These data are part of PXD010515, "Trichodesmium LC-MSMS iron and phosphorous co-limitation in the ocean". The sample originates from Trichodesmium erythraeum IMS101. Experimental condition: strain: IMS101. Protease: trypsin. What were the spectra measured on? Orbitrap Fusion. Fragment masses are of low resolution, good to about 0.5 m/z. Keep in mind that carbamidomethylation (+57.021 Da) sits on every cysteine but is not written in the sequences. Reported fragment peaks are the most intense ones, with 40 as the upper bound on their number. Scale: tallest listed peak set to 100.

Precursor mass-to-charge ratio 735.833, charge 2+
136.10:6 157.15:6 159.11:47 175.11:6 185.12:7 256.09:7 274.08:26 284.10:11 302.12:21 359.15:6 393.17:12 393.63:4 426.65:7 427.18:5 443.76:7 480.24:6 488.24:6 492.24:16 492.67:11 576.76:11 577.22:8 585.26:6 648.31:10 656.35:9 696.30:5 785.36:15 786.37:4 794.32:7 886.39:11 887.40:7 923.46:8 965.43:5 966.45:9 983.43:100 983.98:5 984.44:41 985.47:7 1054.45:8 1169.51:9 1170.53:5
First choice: DWWPTHCEALR
Confidence in the match: 0.99
Other candidates: nothing close
Chemical formula: C66H91N19O18S
Matched intensity: 68%
Cleavages seen: 7 of 10
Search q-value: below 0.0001
Protein: SnoaL-like domain-containing protein (Tery_5020, Q10UZ2)
Order taken from the database: D1-W2, C7-E8, A9-L10
Assigned peaks: 157.15 y1-H2O, 159.11 imm(W), 175.11 y1, 274.08 a2, 284.10 b2-H2O, 302.12 b2, 359.15 y3, 393.17 y6++, 443.76 y7++, 492.24 y8++ or b7++, 576.76 y9-H2O++ or y9-NH3++, 585.26 b4, 648.31 y5, 785.36 y6, 786.37 y6 isotope, 886.39 y7, 887.40 y7 isotope, 966.45 y8-NH3, 983.43 y8, 1169.51 y9, 1170.53 y9 isotope